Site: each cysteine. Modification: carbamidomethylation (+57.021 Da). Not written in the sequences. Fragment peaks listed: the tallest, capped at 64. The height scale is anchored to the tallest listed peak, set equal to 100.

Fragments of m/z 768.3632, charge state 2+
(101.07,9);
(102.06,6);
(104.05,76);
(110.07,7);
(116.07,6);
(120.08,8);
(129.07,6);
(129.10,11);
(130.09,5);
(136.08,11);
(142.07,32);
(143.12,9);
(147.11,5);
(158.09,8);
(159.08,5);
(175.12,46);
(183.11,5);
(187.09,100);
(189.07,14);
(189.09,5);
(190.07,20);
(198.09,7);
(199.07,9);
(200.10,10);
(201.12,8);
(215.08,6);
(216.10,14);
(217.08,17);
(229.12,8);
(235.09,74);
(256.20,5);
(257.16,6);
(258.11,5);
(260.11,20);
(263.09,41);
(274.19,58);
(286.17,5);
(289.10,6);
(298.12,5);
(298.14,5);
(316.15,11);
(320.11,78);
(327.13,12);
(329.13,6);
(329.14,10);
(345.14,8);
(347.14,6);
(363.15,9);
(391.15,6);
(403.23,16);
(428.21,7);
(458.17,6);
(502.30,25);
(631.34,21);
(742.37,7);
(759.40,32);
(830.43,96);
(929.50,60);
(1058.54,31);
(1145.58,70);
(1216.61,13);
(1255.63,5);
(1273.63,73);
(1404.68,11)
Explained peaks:
  175.12 y1 +R
  274.19 y2 +V
  403.23 y3 +E
  502.30 y4 +V
  631.34 y5 +E
  759.40 y6 +Q
  830.43 y7 +A
  929.50 y8 +V
  1058.54 y9 +E
  1145.58 y10 +S
  1216.61 y11 +A
  1273.63 y12 +G
  1404.68 y13 +M
  263.09 b2 +MM
  320.11 b3 +G
  391.15 b4 +A
  158.09 y1-NH3
  257.16 y2-NH3
  742.37 y6-NH3
  1255.63 y12-H2O
  235.09 a2
  363.15 a4
  129.07 int GA
  159.08 int AS
  189.07 int MG
  189.09 int SE-CO
  198.09 int GAS-H2O
  199.07 int SE-H2O
  200.10 int AQ
  201.12 int EV-CO
  216.10 int GAS
  217.08 int SE
  229.12 int EV
  258.11 int QE
  260.11 int MGA
  298.14 int SEV-H2O
  316.15 int SEV
  329.14 int AQE
  345.14 int GASE
  347.14 int MGAS
  428.21 int EVAQ
  101.07 imm Q
  102.06 imm E
  104.05 imm M
Leading candidate: MMGASEVAQEVEVR (confidence 0.99)
PTMs: none | Chemical formula: C62H106N18O23S2 | Calculated mass: 1534.7120 Da | Precursor error: -0.1 ppm | Bonds covered: 13 of 13 | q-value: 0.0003 | Measured neutral mass: 1534.712 Da | Peptide ends: one end was not made by the enzyme | Order not fixed by the main ion series: none

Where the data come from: The sample originates from Rattus norvegicus. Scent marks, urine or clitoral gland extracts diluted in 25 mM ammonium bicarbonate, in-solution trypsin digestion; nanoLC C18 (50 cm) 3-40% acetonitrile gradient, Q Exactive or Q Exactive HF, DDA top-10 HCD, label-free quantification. Digestion was done with trypsin.